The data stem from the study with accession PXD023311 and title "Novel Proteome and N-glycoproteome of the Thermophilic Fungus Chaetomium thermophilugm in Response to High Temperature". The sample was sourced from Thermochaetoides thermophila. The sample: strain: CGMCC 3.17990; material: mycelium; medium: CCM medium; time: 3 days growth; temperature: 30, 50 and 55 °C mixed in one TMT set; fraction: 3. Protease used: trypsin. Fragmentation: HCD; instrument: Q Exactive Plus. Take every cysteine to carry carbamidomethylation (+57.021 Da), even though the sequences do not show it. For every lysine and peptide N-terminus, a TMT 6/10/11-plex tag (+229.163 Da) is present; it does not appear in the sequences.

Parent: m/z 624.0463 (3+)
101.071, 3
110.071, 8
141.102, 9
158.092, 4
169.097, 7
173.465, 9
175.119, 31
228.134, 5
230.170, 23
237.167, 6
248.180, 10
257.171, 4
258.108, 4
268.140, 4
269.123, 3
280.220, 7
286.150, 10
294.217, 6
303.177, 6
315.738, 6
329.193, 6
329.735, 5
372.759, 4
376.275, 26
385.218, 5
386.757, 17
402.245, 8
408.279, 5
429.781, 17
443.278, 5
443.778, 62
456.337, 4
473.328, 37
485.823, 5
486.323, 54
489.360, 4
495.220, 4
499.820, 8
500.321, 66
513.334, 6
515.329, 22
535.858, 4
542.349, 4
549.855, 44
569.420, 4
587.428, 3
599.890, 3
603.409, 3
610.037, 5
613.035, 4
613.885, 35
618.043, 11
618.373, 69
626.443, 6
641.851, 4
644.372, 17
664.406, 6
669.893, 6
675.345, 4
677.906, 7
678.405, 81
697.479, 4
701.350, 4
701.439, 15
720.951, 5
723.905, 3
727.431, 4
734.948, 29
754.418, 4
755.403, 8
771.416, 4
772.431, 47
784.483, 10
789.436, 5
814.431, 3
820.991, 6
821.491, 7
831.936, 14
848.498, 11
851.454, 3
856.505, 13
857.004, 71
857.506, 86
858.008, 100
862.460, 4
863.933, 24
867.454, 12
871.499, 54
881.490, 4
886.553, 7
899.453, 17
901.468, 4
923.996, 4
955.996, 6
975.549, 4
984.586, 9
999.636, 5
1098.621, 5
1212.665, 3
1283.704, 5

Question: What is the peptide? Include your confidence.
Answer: KANNIVQEIVQR
Confidence: secure

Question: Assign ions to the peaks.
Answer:
mz,ion
175.119,y1 +R
303.177,y2 +Q
402.245,y3 +V
515.329,y4 +I
644.372,y5 +E
772.431,y6 +Q
871.499,y7 +V
984.586,y8 +I
1098.621,y9 +N
1212.665,y10 +N
1283.704,y11 +A
587.428,b1 +K
294.217,b1^2+
329.735,b2^2+ +A
386.757,b3^2+ +N
886.553,b4 +N
443.778,b4^2+
999.636,b5 +I
500.321,b5^2+
549.855,b6^2+ +V
613.885,b7^2+ +Q
678.405,b8^2+ +E
734.948,b9^2+ +I
784.483,b10^2+ +V
158.092,y1-NH3
286.150,y2-NH3
385.218,y3-NH3
754.418,y6-H2O
755.403,y6-NH3
669.893,b8-NH3^2+
618.043,parent-H2O^3+
618.373,parent-NH3^3+
228.134,int(NI)
258.108,int(QE)
101.071,Q immonium
230.170,tag ion

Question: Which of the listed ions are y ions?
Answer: y1, y2, y3, y4, y5, y6, y7, y8, y9, y10 and y11.

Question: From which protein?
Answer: adenosine deaminase (CTHT_0041000, G0SA49, Chaetomium thermophilum), residues 101 to 112.

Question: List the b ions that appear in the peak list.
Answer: b1, b2, b3, b4, b5, b6, b7, b8, b9 and b10.